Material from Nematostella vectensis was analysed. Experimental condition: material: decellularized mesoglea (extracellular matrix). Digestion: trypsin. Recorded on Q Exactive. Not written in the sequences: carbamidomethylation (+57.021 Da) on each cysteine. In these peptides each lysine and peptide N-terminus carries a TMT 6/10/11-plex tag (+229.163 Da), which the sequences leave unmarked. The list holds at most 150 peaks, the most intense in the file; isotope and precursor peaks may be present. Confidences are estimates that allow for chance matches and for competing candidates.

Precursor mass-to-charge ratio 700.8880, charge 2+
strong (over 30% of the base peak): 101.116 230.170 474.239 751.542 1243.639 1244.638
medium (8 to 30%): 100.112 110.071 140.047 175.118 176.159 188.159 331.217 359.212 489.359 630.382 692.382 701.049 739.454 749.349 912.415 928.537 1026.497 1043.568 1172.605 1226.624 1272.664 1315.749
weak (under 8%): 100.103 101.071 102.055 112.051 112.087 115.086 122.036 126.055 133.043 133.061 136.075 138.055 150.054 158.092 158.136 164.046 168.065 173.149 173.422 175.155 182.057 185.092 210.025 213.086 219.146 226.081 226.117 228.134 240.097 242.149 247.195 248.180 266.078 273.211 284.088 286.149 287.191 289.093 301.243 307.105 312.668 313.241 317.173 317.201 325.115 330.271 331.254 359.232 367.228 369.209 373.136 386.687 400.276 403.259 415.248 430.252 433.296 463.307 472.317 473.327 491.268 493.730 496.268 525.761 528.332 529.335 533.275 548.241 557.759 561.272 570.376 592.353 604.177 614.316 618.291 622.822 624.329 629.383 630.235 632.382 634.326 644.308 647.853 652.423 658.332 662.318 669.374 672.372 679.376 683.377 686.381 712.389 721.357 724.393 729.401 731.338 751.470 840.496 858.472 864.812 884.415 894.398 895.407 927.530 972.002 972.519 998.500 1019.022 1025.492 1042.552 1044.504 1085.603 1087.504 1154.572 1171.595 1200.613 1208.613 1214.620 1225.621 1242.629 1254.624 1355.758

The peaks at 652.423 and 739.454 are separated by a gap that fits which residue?
The gap equals 87.031 and corresponds to serine (S), which has a residue mass of 87.032.

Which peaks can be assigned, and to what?
imm. E = 102.055; imm. Y = 136.075; tag ion = 230.170; a1 = 331.217; b1 = 359.212; b2 = 474.239; y2 = 489.359; a3 = 533.275; b3 = 561.272; a4 = 634.326; b4-18 = 644.308; y3 = 652.423; b4 = 662.318; a5 = 721.357; b5-18 = 731.338; y4 = 739.454; b5 = 749.349; y5 = 840.496; a6 = 884.415; b6-18 = 894.398; b6 = 912.415; y6 = 927.530; b7 = 1025.492; y7 = 1042.552

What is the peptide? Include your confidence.
EDSTSYIK
How sure: 0.99

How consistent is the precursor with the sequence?
The calculated m/z equals 700.8873; accordingly, the error equals +1.0 ppm.

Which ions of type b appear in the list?
b1, b2, b3, b4, b5, b6 and b7.

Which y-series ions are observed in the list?
y2, y3, y4, y5, y6 and y7.